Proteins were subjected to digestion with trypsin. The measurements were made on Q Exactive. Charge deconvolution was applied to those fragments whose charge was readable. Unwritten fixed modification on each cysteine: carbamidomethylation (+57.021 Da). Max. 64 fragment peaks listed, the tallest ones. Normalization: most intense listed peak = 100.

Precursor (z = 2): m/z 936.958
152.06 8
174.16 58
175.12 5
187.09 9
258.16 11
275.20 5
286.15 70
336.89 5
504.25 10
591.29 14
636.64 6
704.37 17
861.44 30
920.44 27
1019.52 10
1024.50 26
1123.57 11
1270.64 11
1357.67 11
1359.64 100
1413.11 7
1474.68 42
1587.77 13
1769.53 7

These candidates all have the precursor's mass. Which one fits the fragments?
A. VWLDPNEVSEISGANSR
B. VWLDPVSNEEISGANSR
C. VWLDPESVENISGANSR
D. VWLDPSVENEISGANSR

Answer A: VWLDPNEVSEISGANSR.

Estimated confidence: firm
Assignments: 175.12 = y1 | 504.25 = y5 | 591.29 = y6 | 704.37 = y7 | 920.44 = y9 | 1019.52 = y10 | 1359.64 = y13 | 1474.68 = y14 | 1587.77 = y15 | 286.15 = b2 | 258.16 = a2